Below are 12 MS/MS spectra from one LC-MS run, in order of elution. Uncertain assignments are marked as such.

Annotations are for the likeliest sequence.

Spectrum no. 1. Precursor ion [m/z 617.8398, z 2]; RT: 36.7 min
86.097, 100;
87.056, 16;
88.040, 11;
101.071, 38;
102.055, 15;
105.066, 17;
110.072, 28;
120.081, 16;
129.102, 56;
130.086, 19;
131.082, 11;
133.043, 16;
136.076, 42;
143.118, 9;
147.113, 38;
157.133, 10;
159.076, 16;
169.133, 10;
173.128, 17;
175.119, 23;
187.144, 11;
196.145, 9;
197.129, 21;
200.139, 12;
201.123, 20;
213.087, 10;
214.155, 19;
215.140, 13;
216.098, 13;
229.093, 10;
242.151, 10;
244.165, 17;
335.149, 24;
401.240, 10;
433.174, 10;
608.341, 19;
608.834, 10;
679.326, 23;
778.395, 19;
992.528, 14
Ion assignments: 147.113: y1 +K, 679.326: y6, 778.395: y7 +V, 992.528: y9 +TI, 242.151: b2 +QL, 129.102: y1-H2O, 130.086: y1-NH3, 101.071: a1, 214.155: a2, 86.097: imm L/I, 102.055: imm E
Sequence: QLTIVTQSSEK at M+1 (moderate)
Neutral mass: 1233.665 Da (M+1 peak)

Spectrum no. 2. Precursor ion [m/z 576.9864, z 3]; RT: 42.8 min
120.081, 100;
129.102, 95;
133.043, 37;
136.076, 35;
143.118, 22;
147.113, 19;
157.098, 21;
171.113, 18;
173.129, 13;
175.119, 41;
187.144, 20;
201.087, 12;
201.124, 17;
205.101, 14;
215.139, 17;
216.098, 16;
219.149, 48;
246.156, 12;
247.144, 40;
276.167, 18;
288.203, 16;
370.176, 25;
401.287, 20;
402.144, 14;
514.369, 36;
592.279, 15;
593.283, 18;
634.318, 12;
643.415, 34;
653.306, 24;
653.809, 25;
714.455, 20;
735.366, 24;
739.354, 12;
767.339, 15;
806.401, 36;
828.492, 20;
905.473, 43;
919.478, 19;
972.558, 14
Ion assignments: 175.119: y1 +R, 288.203: y2 +L, 401.287: y3 +I, 514.369: y4 +L, 643.415: y5 +E, 714.455: y6 +A, 828.492: y7 +N, 972.558: y9 +GS, 735.366: y14-NH3 2+
Sequence: KISNANQGSNAELILR at M+1 (very strong)
Protein: Ankyrin repeat protein 1 (GL50803_0041212, A0A644EYT1); Species: Giardia intestinalis; Neutral mass: 1727.937 Da (M+1 peak)

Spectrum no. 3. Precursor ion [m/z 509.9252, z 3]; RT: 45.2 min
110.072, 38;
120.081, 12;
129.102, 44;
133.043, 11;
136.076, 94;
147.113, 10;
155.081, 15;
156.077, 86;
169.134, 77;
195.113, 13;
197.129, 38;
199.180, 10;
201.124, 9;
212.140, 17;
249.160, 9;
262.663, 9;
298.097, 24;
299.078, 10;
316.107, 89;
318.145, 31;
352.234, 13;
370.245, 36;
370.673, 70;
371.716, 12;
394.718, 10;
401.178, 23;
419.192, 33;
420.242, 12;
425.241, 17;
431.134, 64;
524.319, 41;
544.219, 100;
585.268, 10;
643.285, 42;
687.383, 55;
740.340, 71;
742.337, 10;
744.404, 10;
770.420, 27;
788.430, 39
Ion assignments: 156.077: y1 +H, 316.107: y2 +C(+57.02), 431.134: y3 +D, 544.219: y4 +I, 643.285: y5 +V, 740.340: y6 +P, 370.673: y6 2+, 370.245: b3 +KIQ, 524.319: b5 +PG, 262.663: b5 2+, 687.383: b6 +Y, 788.430: b7 +T, 394.718: b7 2+, 298.097: y2-H2O, 352.234: b3-H2O, 770.420: b7-H2O, 155.081: int(PG), 169.134: int(PV-CO), 197.129: int(PV), 318.145: int(PGY), 419.192: int(PGYT), 425.241: int(PVID), 585.268: int(PVIDC(+57.02)), 110.072: imm H, 133.043: imm C(cam), 136.076: imm Y
Sequence: KIQPGYTPVIDC(+57.02)H (very strong)
Neutral mass: 1526.754 Da; Specificity: one end was not made by the enzyme

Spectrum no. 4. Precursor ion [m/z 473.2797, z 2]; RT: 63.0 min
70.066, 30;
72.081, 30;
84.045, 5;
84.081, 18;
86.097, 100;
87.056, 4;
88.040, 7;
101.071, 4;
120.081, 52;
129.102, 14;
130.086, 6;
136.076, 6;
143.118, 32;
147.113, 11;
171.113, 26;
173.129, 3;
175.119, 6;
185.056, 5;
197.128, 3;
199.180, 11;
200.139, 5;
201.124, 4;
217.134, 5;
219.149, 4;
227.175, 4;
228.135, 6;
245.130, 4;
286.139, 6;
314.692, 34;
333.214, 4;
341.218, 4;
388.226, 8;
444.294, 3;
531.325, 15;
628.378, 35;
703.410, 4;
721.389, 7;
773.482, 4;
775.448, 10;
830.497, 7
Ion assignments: 175.119: y1 +R, 531.325: y5, 628.378: y6 +P, 314.692: y6 2+, 775.448: y7 +F, 388.226: y7 2+, 171.113: b2 +AV, 143.118: a2, 173.129: int(TV-CO), 201.124: int(TV), 217.134: int(FP-CO), 245.130: int(FP), 70.066: imm P, 72.081: imm V, 120.081: imm F
Sequence: AVFPTVVGR (strong)
Neutral mass: 944.545 Da

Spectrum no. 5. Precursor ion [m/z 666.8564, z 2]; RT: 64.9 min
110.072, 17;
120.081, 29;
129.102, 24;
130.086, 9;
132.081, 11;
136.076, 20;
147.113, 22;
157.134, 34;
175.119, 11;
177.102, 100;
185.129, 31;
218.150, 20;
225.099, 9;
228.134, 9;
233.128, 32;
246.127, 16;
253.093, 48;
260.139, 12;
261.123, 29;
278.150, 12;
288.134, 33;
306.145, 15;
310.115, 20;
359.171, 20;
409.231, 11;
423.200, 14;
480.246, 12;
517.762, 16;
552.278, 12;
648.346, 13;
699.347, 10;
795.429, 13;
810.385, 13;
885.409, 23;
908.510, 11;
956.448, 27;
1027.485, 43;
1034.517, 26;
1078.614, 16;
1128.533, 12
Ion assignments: 147.113: y1 +K, 218.150: y2 +A, 795.429: y7, 908.510: y8 +L, 1078.614: y10 +GL, 253.093: b2 +DH, 310.115: b3 +G, 423.200: b4 +L, 129.102: y1-H2O, 130.086: y1-NH3, 225.099: a2, 110.072: imm H, 120.081: imm F
Sequence: DHGLLFIETSAK at M+2 (very strong)
Protein: Rab2b (GL50803_0016636, A8B742); Species: Giardia intestinalis; Neutral mass: 1331.698 Da (M+2 peak)

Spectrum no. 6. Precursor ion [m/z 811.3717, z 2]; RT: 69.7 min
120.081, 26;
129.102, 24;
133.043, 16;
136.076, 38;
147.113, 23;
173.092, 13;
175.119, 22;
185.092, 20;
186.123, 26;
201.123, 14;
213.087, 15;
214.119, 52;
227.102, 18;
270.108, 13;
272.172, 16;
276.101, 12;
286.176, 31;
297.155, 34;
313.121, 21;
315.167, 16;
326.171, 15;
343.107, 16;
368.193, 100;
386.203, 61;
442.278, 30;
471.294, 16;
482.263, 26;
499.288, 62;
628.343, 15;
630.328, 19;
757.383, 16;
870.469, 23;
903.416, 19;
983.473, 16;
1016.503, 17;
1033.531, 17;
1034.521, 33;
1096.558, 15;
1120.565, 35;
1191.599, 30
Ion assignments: 175.119: y1 +R, 272.172: y2 +P, 442.278: y4 +GL, 628.343: y6 +AD, 757.383: y7 +E, 870.469: y8 +L, 1033.531: y9 +Y, 1120.565: y10 +S, 1191.599: y11 +A, 213.087: b2 +DP, 270.108: b3 +G, 1016.503: y9-NH3, 185.092: a2, 133.043: imm C(cam), 136.076: imm Y
Sequence: DPGC(+57.02)ASYLEADGLPR at M+1 (very strong)
Protein: DNA-directed RNA polymerase subunit beta (GL50803_0017448, E2RU19); Species: Giardia intestinalis; Neutral mass: 1620.729 Da (M+1 peak)

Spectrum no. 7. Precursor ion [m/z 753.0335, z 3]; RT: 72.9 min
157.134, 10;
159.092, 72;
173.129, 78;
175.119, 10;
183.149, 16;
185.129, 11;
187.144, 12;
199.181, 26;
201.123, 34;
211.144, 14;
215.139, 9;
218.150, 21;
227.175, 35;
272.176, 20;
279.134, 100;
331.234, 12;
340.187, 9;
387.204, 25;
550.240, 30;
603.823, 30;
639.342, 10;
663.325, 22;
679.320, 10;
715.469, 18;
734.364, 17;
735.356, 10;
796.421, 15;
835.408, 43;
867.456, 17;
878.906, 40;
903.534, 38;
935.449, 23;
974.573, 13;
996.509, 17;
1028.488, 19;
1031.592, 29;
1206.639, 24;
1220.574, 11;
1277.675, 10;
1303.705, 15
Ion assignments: 175.119: y1 +R, 550.240: y4 +SQC(+57.02), 663.325: y5 +L, 734.364: y6 +A, 835.408: y7 +T, 1220.574: y11, 679.320: y12 2+ +H, 878.906: y16 2+, 935.449: y17 2+ +I, 1028.488: y18 2+ +W, 201.123: b2 +SL, 387.204: b3 +W, 173.129: a2, 157.134: int(IA-CO), 185.129: int(IA), 159.092: imm W
Sequence: SLWIAEQAHDNGVTALSQC(+57.02)R at M+1 (very strong)
Protein: Cilia- and flagella-associated protein 52 (GL50803_0015218, A8B754); Species: Giardia intestinalis; Neutral mass: 2256.079 Da (M+1 peak)

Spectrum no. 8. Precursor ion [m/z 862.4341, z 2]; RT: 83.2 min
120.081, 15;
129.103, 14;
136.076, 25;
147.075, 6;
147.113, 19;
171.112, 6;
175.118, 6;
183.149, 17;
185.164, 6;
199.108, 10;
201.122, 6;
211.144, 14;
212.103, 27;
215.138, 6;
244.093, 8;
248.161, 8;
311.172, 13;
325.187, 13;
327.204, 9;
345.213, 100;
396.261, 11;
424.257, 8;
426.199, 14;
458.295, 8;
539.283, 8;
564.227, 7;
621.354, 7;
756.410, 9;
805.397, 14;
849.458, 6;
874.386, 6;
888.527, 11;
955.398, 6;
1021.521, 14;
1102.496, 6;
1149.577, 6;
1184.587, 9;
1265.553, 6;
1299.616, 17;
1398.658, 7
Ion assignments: 147.113: y1 +K, 248.161: y2 +T, 345.213: y3 +P, 458.295: y4 +I, 621.354: y5 +Y, 849.458: y7 +LD, 1021.521: y9 +GD, 1184.587: y10 +Y, 1299.616: y11 +D, 1398.658: y12 +V, 805.397: y14 2+ +PN, 211.144: b2 +LP, 325.187: b3 +N, 424.257: b4 +V, 539.283: b5 +D, 874.386: b8 +YGD, 1102.496: b10 +LD, 1265.553: b11 +Y, 129.103: y1-H2O, 327.204: y3-H2O, 183.149: a2, 396.261: a4, 171.112: int(PT-CO), 199.108: int(PT), 212.103: int(PN), 311.172: int(PNV), 426.199: int(PNVD), 136.076: imm Y
Sequence: LPNVDYGDLDYIPTK at M+1 (very strong)
Protein: Ankyrin repeat protein 1 (GL50803_0092134, A8B866); Species: Giardia intestinalis; Neutral mass: 1722.854 Da (M+1 peak)

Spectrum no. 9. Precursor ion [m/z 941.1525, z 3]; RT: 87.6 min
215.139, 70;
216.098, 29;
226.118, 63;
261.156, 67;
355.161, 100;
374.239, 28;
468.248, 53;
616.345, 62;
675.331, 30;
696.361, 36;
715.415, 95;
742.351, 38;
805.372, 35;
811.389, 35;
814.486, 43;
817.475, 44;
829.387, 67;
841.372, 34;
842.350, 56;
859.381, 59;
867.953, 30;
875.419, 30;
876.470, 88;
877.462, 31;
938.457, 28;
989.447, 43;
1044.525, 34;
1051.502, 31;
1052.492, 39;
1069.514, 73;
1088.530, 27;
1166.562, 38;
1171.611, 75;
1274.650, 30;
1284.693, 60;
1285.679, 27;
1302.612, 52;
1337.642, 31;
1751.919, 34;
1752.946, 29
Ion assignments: 261.156: y2 +NK, 374.239: y3 +I, 616.345: y5 +NQ, 715.415: y6 +V, 814.486: y7 +V, 1171.611: y10 +DNQ, 1284.693: y11 +I, 1751.919: y15, 876.470: y15 2+, 859.381: b8, 1069.514: b10 +PI, 1166.562: b11 +P, 867.953: y15-NH3 2+, 841.372: b8-H2O, 842.350: b8-NH3, 1051.502: b10-H2O, 1052.492: b10-NH3, 215.139: a2, 216.098: int(NT), 226.118: int(QP), 355.161: int(PQE), 468.248: int(IPQE), 696.361: int(PQELID)
Sequence: LESENTGQPIPQELIDNQVVNQINK at M+1 (strong)
Protein: IAD-1alpha dynein heavy chain (GL50803_00100906, A8BUK9); Species: Giardia intestinalis; Neutral mass: 2820.436 Da (M+1 peak)

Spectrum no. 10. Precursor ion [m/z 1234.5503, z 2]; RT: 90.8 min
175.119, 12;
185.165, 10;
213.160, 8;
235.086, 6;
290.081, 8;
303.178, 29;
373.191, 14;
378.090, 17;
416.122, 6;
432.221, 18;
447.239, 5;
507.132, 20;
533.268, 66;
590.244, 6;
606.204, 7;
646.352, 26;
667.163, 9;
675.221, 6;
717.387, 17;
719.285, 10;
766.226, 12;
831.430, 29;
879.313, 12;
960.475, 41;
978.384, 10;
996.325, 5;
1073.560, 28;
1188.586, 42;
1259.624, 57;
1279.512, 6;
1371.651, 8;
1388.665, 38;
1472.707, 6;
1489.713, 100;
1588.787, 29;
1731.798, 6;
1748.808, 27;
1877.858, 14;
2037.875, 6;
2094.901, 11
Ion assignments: 175.119: y1 +R, 303.178: y3 +GA, 432.221: y4 +E, 533.268: y5 +T, 646.352: y6 +I, 717.387: y7 +A, 831.430: y8 +N, 960.475: y9 +E, 1073.560: y10 +I, 1188.586: y11 +D, 1259.624: y12 +A, 1388.665: y13 +E, 1489.713: y14 +T, 1588.787: y15 +V, 1748.808: y16 +C(+57.02), 1877.858: y17 +E, 2037.875: y18 +C(+57.02), 2094.901: y19 +G, 213.160: b2 +IV, 373.191: b3 +C(+57.02), 590.244: b5 +GC(+57.02), 719.285: b6 +E, 879.313: b7 +C(+57.02), 978.384: b8 +V, 1279.512: b11 +TEA, 1371.651: y13-NH3, 1731.798: y16-NH3, 185.165: a2, 290.081: int(C(+57.02)E), 378.090: int(C(+57.02)GC(+57.02)), 507.132: int(C(+57.02)GC(+57.02)E)
Sequence: IVC(+57.02)GC(+57.02)EC(+57.02)VTEADIENAITEGAR at M+1 (very strong)
Protein: FAD-dependent glycerol-3-phosphate dehydrogenase (GL50803_0016125, A8BBJ1); Species: Giardia intestinalis; Neutral mass: 2467.086 Da (M+1 peak)

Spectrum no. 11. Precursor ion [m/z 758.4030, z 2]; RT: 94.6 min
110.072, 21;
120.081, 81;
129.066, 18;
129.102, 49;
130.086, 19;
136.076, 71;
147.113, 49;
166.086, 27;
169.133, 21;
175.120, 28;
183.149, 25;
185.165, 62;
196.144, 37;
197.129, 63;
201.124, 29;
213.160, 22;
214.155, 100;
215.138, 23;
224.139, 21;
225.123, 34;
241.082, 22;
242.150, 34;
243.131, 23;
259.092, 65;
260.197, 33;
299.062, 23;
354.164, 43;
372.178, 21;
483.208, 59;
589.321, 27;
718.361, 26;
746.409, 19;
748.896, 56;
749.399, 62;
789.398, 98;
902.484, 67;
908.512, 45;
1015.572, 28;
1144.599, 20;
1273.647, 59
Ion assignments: 147.113: y1 +K, 260.197: y2 +L, 589.321: y5 +AEE, 718.361: y6 +E, 789.398: y7 +A, 902.484: y8 +L, 1015.572: y9 +L, 1144.599: y10 +E, 1273.647: y11 +E, 242.150: b2 +QI, 129.102: y1-H2O, 130.086: y1-NH3, 224.139: b2-H2O, 225.123: b2-NH3, 354.164: b3-NH3, 483.208: b4-NH3, 214.155: a2, 748.896: prec-H2O 2+, 241.082: int(EE-H2O), 259.092: int(EE), 372.178: int(IEE), 749.399: prec-H2O 2+ iso1
Sequence: QIEELLAEAEELK at M+1 (very strong)
Protein: Uncharacterized protein (GL50803_0016811, A8BDY5); Species: Giardia intestinalis; Neutral mass: 1514.791 Da (M+1 peak)

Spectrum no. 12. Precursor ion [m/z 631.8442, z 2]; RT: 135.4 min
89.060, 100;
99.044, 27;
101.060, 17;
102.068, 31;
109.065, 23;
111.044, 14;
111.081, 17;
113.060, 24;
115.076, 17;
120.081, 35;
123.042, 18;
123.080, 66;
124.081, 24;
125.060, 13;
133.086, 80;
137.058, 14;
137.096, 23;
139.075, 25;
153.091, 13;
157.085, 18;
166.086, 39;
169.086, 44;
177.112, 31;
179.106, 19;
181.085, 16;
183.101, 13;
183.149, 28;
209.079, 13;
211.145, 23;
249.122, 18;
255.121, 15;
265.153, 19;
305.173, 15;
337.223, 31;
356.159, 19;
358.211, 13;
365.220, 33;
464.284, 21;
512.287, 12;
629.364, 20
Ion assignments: 166.086: y1 +F, 265.153: y2 +V, 629.364: y6, 356.159: b3-H2O, 249.122: a2, 120.081: imm F
Sequence: EFPLFPGPIVF (moderate)
Neutral mass: 1261.674 Da

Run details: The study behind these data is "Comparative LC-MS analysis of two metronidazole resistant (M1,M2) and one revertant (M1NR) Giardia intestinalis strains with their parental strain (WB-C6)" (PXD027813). Origin (species): Giardia lamblia ATCC 50803. Sample conditions: material: trophozoite cells; medium: TYI-S-33; strain: WB-C6; genotype: parental, metronidazole sensitive. The peptides result from digestion with trypsin. The mass spectrometer used was Q Exactive Plus, with HCD as the fragmentation method.